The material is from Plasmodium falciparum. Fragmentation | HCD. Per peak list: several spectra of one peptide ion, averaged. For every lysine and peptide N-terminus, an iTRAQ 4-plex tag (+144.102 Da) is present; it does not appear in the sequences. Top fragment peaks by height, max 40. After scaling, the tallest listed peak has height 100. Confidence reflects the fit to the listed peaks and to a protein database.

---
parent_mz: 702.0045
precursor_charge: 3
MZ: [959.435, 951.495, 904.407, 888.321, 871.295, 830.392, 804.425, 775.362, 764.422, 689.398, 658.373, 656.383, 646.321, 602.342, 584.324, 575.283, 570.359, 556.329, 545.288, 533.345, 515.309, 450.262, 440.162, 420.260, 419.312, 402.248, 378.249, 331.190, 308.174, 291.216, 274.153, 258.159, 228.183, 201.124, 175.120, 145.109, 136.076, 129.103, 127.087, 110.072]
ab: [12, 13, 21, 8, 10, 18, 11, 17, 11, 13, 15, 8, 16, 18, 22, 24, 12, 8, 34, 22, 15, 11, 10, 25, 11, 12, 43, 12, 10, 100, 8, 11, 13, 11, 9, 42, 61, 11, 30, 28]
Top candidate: WVDLLS(+79.97)SESNFSHSK (confidence 40%); else WVDLLSS(+79.97)ESNFSHSK (confidence 30%); else WVDLLSSES(+79.97)NFSHSK (confidence 25%)
Fragment assignments (best match): imm. H = 110.072, intact tag = 145.109, y3^2+ = 258.159, y1 = 291.216, b1 = 331.190, y2 = 378.249, y3 = 515.309, b3 = 545.288, y4-18 = 584.324, y4 = 602.342, b4 = 658.373